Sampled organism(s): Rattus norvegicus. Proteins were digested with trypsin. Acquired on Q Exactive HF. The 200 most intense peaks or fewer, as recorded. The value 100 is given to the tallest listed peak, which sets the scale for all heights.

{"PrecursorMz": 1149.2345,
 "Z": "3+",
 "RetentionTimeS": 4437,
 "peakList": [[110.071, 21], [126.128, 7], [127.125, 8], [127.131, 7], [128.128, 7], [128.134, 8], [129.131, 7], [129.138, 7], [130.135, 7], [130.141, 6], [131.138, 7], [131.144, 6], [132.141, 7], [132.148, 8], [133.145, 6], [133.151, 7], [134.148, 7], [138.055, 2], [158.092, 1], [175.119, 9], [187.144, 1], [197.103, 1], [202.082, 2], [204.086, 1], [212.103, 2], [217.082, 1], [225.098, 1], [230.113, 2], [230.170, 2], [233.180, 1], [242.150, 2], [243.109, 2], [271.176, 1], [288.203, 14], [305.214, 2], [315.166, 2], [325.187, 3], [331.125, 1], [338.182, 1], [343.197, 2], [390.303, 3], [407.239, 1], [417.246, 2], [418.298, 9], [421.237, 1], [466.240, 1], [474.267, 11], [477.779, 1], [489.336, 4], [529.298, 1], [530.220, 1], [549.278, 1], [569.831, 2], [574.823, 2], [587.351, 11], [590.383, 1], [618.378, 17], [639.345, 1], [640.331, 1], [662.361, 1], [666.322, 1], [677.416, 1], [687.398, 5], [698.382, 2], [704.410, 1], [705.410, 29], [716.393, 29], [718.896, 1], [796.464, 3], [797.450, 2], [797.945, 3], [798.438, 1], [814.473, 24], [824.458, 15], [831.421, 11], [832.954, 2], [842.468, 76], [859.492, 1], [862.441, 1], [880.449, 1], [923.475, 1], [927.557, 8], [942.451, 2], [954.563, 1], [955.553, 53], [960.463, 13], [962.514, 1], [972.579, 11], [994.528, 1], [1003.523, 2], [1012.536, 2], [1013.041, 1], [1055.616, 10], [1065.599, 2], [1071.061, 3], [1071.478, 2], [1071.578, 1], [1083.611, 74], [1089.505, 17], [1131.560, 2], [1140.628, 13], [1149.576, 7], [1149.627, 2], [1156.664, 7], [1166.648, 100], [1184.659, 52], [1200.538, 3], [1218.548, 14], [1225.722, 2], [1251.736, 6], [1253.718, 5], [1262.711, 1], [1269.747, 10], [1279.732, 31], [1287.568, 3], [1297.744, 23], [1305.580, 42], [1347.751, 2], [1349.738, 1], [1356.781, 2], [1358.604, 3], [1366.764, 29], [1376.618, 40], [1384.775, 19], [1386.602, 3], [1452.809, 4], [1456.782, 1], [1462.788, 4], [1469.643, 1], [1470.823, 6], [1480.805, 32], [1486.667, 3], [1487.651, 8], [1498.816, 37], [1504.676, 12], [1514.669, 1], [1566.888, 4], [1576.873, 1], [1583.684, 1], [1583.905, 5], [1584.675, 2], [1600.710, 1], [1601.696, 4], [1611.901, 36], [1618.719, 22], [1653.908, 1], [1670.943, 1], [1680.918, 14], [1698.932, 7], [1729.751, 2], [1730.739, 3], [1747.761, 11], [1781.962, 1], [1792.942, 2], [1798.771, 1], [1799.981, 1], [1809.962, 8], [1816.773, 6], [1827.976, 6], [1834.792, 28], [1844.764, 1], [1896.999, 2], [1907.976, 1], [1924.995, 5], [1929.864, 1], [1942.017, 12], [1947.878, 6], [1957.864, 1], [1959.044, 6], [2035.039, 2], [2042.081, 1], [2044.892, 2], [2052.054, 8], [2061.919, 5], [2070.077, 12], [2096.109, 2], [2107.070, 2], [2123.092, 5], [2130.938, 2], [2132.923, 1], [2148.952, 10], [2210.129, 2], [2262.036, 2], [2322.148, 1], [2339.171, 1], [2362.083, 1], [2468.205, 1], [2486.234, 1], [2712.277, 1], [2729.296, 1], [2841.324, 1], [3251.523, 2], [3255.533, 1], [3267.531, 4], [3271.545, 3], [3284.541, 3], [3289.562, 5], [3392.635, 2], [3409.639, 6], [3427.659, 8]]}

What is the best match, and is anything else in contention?
[TMTpro]-IAESHLQTISNLSENQASEEEDELGELR
Assignment confidence: 99%
Not ruled out: none close

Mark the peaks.
immonium H: 110.071
tag reporter: 126.128
tag reporter: 127.125
tag reporter: 127.131
tag reporter: 128.128
tag reporter: 128.134
tag reporter: 129.131
tag reporter: 129.138
tag reporter: 130.135
tag reporter: 130.141
tag reporter: 131.138
tag reporter: 131.144
tag reporter: 132.141
tag reporter: 132.148
tag reporter: 133.145
tag reporter: 133.151
tag reporter: 134.148
y1-NH3+: 158.092
y1+: 175.119
internal SH-CO: 197.103
internal SN: 202.082
internal QT-H2O: 212.103
internal ES: 217.082
internal SH: 225.098
internal QT: 230.113
internal LQ: 242.150
internal NQ: 243.109
y2-NH3+: 271.176
y2+: 288.203
whole tag: 305.214
internal ISN: 315.166
internal LQT-H2O: 325.187
internal SEN: 331.125
internal SHL: 338.182
internal LQT: 343.197
a1+: 390.303
y3+: 417.246
b1+: 418.298
internal SHLQ: 466.240
y4+: 474.267
b2+: 489.336
y5+: 587.351
a3+: 590.383
b3+: 618.378
a4+: 677.416
b4-H2O+: 687.398
y6-H2O+: 698.382
b4+: 705.410
y6+: 716.393
b12-H2O++: 797.450
b12-NH3++: 797.945
a5+: 814.473
b5-H2O+: 824.458
y7+: 831.421
b5+: 842.468
a6+: 927.557
y8-H2O+: 942.451
b6+: 955.553
y8+: 960.463
b15-H2O++: 962.514
a7+: 1055.616
b7-H2O+: 1065.599
b17++: 1071.061
b7+: 1083.611
y9+: 1089.505
a8+: 1156.664
b8-H2O+: 1166.648
b8+: 1184.659
y10-H2O+: 1200.538
y10+: 1218.548
a9+: 1269.747
b9-H2O+: 1279.732
y11-H2O+: 1287.568
b9+: 1297.744
y11+: 1305.580
a10+: 1356.781
y12-H2O+: 1358.604
b10-H2O+: 1366.764
y12+: 1376.618
b10+: 1384.775
a11+: 1470.823
b11-H2O+: 1480.805
y13-H2O+: 1486.667
y13-NH3+: 1487.651
b11+: 1498.816
y13+: 1504.676
a12+: 1583.905
y14-H2O+: 1600.710
y14-NH3+: 1601.696
b12+: 1611.901
y14+: 1618.719
a13+: 1670.943
b13-H2O+: 1680.918
b13+: 1698.932
y15-H2O+: 1729.751
y15-NH3+: 1730.739
y15+: 1747.761
a14+: 1799.981
b14-H2O+: 1809.962
y16-H2O+: 1816.773
b14+: 1827.976
y16+: 1834.792
b15-NH3+: 1924.995
y17-H2O+: 1929.864
b15+: 1942.017
y17+: 1947.878
a16+: 2042.081
y18-NH3+: 2044.892
b16-H2O+: 2052.054
y18+: 2061.919
b16+: 2070.077
b17-H2O+: 2123.092
y19-H2O+: 2130.938
y19+: 2148.952
b18-H2O+: 2210.129
y20+: 2262.036
b19-H2O+: 2339.171
b20-H2O+: 2468.205
b20+: 2486.234
b22-H2O+: 2712.277
b23-H2O+: 2841.324

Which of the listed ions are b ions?
b1, b2, b3, b4, b5, b6, b7, b8, b9, b10, b11, b12, b13, b14, b15, b16, b17 and b20.

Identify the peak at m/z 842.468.
m/z: 842.468 | Ion: b5+ | Description: the first 5 residues (IAESH), charge 1+